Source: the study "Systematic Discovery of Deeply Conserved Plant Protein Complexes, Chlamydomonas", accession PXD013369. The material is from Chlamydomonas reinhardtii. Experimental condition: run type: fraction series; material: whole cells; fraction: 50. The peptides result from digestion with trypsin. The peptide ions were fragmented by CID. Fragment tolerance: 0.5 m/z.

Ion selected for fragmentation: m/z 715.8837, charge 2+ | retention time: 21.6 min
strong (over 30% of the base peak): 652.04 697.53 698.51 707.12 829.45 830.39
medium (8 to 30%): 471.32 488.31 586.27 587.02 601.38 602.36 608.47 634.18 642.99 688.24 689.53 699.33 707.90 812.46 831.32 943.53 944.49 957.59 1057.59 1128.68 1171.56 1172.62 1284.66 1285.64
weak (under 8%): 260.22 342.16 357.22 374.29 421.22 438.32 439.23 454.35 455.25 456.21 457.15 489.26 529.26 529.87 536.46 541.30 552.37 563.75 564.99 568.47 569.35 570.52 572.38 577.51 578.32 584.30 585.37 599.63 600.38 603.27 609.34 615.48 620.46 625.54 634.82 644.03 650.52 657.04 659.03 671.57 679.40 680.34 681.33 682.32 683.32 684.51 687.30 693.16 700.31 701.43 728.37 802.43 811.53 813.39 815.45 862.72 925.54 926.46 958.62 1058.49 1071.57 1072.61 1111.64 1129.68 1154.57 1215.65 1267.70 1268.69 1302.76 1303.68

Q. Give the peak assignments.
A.
260.22 → y2
374.29 → y3
488.31 → y4
601.38 → y5
829.45 → y7
957.59 → y8
1071.57 → y9
1128.68 → y10
1215.65 → y11
608.47 → y11(2+)
1302.76 → y12
652.04 → y12(2+)
943.53 → b10
1057.59 → b11
1171.56 → b12
586.27 → b12(2+)
1284.66 → b13
357.22 → y3-NH3
471.32 → y4-NH3
697.53 → y6-NH3
811.53 → y7-H2O
1111.64 → y10-NH3
342.16 → b5-H2O
457.15 → b6-NH3
925.54 → b10-H2O
926.46 → b10-NH3
1154.57 → b12-NH3
1267.70 → b13-NH3
802.43 → a9
642.99 → b13(2+) or y12-H2O(2+)
812.46 → y7-NH3 or b9-H2O
707.12 → prec-H2O(2+)
489.26 → y4 13C
944.49 → b10 13C
958.62 → y8 13C
1058.49 → b11 13C
1072.61 → y9 13C
1129.68 → y10 13C
1172.62 → b12 13C
1268.69 → b13-NH3 13C
1303.68 → y12 13C

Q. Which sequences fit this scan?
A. GASSGNKDIINNLK, high

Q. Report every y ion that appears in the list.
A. y2, y3, y4, y5, y7, y8, y9, y10, y11 and y12.